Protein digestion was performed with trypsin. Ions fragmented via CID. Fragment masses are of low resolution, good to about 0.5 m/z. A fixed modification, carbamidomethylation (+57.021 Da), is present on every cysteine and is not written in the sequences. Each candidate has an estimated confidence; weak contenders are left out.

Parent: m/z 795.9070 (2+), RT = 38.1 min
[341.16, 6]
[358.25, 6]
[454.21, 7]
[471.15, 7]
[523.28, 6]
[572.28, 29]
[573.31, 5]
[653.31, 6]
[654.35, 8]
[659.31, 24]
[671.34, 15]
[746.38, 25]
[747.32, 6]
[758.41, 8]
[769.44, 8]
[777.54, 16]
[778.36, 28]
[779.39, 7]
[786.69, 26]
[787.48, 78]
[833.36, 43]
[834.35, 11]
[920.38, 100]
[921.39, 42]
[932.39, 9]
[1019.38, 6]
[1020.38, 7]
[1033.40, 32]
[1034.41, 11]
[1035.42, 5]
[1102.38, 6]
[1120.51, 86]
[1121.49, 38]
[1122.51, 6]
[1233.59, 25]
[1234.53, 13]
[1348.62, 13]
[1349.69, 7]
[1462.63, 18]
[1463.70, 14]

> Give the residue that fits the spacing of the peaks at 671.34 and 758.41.
The interval measures 87.07 and matches serine (S), residue mass 87.03.

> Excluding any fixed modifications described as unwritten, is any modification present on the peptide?
No, nothing to report.

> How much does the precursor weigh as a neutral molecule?
With 1.00728 as the proton mass, (m/z − 1.00728) × 2 = 1589.799 Da.

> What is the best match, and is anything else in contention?
1. KNDISISSSSPNVSR: confident

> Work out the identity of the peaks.
920.38: y9
1120.51: y11
833.36: y8
921.39: y9 13C
1121.49: y11 13C
1033.40: y10
572.28: y5
786.69: precursor-H2O²⁺
746.38: y7
1233.59: y12
659.31: y6
1462.63: y14
671.34: b6
1463.70: y14 13C
1348.62: y13
1234.53: y12 13C
834.35: y8 13C
1034.41: y10 13C
932.39: b9
654.35: b6-NH3
758.41: b7
1349.69: y13 13C
471.15: b4
454.21: b4-NH3
358.25: b3
653.31: b6-H2O
1019.38: b10
341.16: b3-NH3
1102.38: y11-H2O
747.32: y7 13C
573.31: y5 13C

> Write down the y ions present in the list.
y5, y6, y7, y8, y9, y10, y11, y12, y13 and y14.

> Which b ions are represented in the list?
b3, b4, b6, b7, b9 and b10.